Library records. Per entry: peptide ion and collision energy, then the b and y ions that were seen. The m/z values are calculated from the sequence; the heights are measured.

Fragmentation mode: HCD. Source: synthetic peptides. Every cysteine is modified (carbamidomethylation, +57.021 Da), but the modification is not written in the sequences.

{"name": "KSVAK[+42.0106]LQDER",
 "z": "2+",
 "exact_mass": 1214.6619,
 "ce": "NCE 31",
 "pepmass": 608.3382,
 "peaks": [[175.119, 17, "y1"], [216.134, 9, "b2"], [304.162, 100, "y2"], [315.203, 8, "b3"], [386.240, 8, "b4"], [419.188, 8, "y3"], [451.241, 3, "y7²⁺"], [500.775, 2, "y8²⁺"], [547.247, 21, "y4"], [556.345, 11, "b5"], [660.331, 42, "y5"], [669.429, 9, "b6"], [797.488, 3, "b7"], [830.437, 38, "y6"], [901.474, 74, "y7"], [912.515, 44, "b8"], [1000.542, 48, "y8"], [1041.557, 4, "b9"], [1087.574, 93, "y9"]]}

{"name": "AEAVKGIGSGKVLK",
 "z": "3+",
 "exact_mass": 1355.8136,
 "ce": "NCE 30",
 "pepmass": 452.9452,
 "peaks": [[147.113, 19, "y1"], [201.087, 78, "b2"], [260.197, 14, "y2"], [272.124, 18, "b3"], [272.694, 3, "y5²⁺"], [316.211, 7, "y6²⁺"], [344.721, 10, "y7²⁺"], [359.265, 7, "y3"], [371.193, 3, "b4"], [401.263, 2, "y8²⁺"], [429.774, 7, "y9²⁺"], [487.360, 2, "y4"], [493.821, 71, "y10²⁺"], [499.287, 1, "b5"], [543.356, 21, "y11²⁺"], [544.382, 10, "y5"], [549.319, 4, "b12²⁺"], [556.309, 7, "b6"], [578.874, 100, "y12²⁺"], [605.861, 2, "b13²⁺"], [631.414, 8, "y6"], [643.396, 36, "y13²⁺"], [669.393, 3, "b7"], [688.435, 37, "y7"], [726.414, 1, "b8"], [801.519, 6, "y8"], [858.541, 37, "y9"], [986.636, 8, "y10"]]}

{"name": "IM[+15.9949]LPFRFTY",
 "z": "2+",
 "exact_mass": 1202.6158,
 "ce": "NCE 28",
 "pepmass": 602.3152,
 "peaks": [[182.081, 7, "y1"], [261.127, 81, "b2"], [283.129, 4, "y2"], [374.211, 26, "b3"], [387.720, 1, "b6²⁺"], [415.713, 6, "y6²⁺"], [461.254, 3, "b7²⁺"], [472.255, 4, "y7²⁺"], [511.778, 8, "b8²⁺"], [545.773, 3, "y8²⁺"], [586.298, 3, "y4"], [733.367, 4, "y5"], [774.433, 2, "b6"], [830.420, 100, "y6"], [921.502, 4, "b7"], [943.504, 63, "y7"], [1022.549, 5, "b8"], [1090.539, 8, "y8"]]}

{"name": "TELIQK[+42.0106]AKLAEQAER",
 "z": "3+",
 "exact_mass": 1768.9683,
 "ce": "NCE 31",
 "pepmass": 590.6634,
 "peaks": [[175.119, 6, "y1"], [231.098, 57, "b2"], [304.162, 1, "y2"], [344.182, 19, "b3"], [375.199, 3, "y3"], [457.266, 1, "b4"], [472.762, 5, "y8²⁺"], [503.257, 9, "y4"], [508.280, 4, "y9²⁺"], [593.333, 23, "y10²⁺"], [632.300, 11, "y5"], [657.362, 39, "y11²⁺"], [703.337, 23, "y6"], [713.904, 58, "y12²⁺"], [770.446, 100, "y13²⁺"], [816.421, 23, "y7"], [826.467, 4, "b7"], [834.968, 11, "y14²⁺"], [944.516, 14, "y8"], [1015.553, 18, "y9"], [1185.659, 8, "y10"], [1313.717, 3, "y11"]]}

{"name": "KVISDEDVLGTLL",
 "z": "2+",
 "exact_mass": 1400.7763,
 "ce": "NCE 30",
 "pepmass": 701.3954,
 "peaks": [[132.102, 11, "y1"], [228.171, 5, "b2"], [245.186, 86, "y2"], [341.255, 16, "b3"], [346.234, 5, "y3"], [394.195, 2, "b7²⁺"], [403.255, 7, "y4"], [428.287, 3, "b4"], [443.729, 14, "b8²⁺"], [500.271, 18, "b9²⁺"], [516.339, 9, "y5"], [528.782, 14, "b10²⁺"], [543.314, 6, "b5"], [579.306, 23, "b11²⁺"], [635.848, 1, "b12²⁺"], [672.356, 6, "b6"], [787.383, 26, "b7"], [886.452, 100, "b8"], [999.536, 50, "b9"], [1056.557, 31, "b10"], [1157.605, 61, "b11"], [1270.689, 6, "b12"]]}

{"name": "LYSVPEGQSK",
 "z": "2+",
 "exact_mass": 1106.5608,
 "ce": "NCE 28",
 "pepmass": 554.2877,
 "peaks": [[147.113, 2, "y1"], [234.145, 1, "y2"], [277.155, 22, "b2"], [323.164, 7, "y6²⁺"], [364.187, 15, "b3"], [419.225, 7, "y4"], [548.267, 2, "y5"], [645.320, 100, "y6"], [744.389, 9, "y7"], [831.421, 53, "y8"], [994.484, 7, "y9"]]}

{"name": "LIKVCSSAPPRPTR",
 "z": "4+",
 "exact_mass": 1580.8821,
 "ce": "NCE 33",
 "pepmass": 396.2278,
 "peaks": [[175.119, 9, "y1"], [227.175, 2, "b2"], [313.690, 3, "y5²⁺"], [351.204, 1, "b6²⁺"], [362.217, 24, "y6²⁺"], [373.219, 6, "y3"], [397.735, 10, "y7²⁺"], [441.251, 14, "y8²⁺"], [452.579, 28, "y12³⁺"], [484.767, 26, "y9²⁺"], [490.273, 4, "y13³⁺"], [564.783, 91, "y10²⁺"], [614.317, 100, "y11²⁺"], [626.373, 1, "y5"], [678.364, 9, "y12²⁺"], [723.426, 4, "y6"], [968.527, 1, "y9"]]}

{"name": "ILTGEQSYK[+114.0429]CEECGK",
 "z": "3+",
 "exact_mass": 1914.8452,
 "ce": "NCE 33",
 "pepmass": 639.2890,
 "peaks": [[147.113, 12, "y1"], [204.134, 29, "y2"], [227.175, 41, "b2"], [328.223, 5, "b3"], [364.165, 43, "y3"], [493.208, 24, "y4"], [512.713, 11, "y7²⁺"], [594.245, 9, "y8²⁺"], [622.250, 27, "y5"], [766.311, 5, "y11²⁺"], [782.281, 100, "y6"], [794.822, 21, "y12²⁺"], [845.346, 53, "y13²⁺"], [901.888, 8, "y14²⁺"], [1024.419, 71, "y7"], [1187.482, 38, "y8"], [1274.514, 56, "y9"], [1402.573, 8, "y10"]]}

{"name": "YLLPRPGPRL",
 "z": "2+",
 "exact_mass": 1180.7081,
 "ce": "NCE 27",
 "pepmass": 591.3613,
 "peaks": [[132.102, 15, "y1"], [277.155, 100, "b2"], [390.239, 23, "b3"], [396.746, 22, "y7²⁺"], [453.288, 20, "y8²⁺"], [525.814, 75, "b9²⁺"], [539.330, 41, "y5"], [643.393, 25, "b5"], [792.484, 16, "y7"]]}